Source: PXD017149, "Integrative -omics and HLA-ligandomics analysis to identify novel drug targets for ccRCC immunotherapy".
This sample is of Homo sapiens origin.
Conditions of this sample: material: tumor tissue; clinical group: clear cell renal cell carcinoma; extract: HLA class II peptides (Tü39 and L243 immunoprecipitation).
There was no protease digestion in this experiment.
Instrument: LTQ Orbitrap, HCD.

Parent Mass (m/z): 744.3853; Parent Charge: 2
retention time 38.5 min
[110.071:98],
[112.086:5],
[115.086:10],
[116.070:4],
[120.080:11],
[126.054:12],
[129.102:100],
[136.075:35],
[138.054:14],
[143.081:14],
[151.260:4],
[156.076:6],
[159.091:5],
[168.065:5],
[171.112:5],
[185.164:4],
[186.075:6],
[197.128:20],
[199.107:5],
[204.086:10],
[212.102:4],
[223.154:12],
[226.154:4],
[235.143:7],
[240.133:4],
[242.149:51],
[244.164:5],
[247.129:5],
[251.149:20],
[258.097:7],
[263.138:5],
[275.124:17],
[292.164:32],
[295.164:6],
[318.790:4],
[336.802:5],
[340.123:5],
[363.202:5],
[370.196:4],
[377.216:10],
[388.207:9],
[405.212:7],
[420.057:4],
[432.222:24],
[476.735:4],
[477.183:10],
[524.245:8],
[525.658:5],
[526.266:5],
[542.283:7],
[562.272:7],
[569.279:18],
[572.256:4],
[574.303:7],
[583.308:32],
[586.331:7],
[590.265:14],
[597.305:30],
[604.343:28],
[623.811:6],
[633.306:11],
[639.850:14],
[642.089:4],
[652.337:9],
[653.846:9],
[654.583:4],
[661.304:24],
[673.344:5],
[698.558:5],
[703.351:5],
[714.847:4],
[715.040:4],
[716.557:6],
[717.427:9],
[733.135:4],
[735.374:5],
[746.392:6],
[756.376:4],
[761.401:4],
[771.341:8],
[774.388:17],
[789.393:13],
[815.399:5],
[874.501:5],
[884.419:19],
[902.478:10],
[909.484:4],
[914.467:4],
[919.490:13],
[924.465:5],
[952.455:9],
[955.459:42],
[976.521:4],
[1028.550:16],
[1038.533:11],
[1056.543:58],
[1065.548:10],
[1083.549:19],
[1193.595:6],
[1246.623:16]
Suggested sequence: AAVYKALSDHHIY, probability 99%
Formula: C69H102N18O19
Theoretical neutral mass: 1486.7569 Da
Precursor error: -0.5 ppm
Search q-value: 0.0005
Taxon: Homo sapiens
Neutral mass: 1486.756 Da
Order taken from the database: S8-D9
Fragment annotation: 295.16 y2 | 432.22 y3 | 569.28 y4 | 771.34 y6 | 884.42 y7 | 955.46 y8 | 1083.55 y9 | 542.28 y9++ | 1246.62 y10 | 623.81 y10++ | 673.34 y11++ | 143.08 b2 | 242.15 b3 | 405.21 b4 | 604.34 b6 | 717.43 b7 | 919.49 b9 | 1056.54 b10 | 1193.60 b11 | 597.31 b11++ | 653.85 b12++ | 1065.55 y9-H2O | 586.33 b6-H2O | 1038.53 b10-H2O | 115.09 a2 | 377.22 a4 | 1028.55 a10 | 735.37 prec-H2O++ | 171.11 AV internal | 223.15 HI-CO internal | 235.14 VY-CO internal | 247.13 HH-CO internal | 251.15 HI internal | 263.14 VY internal | 275.12 HH internal | 292.16 YK internal | 340.12 SDH internal | 363.20 YKA internal | 388.21 HHI internal | 477.18 SDHH internal | 110.07 imm H | 136.08 imm Y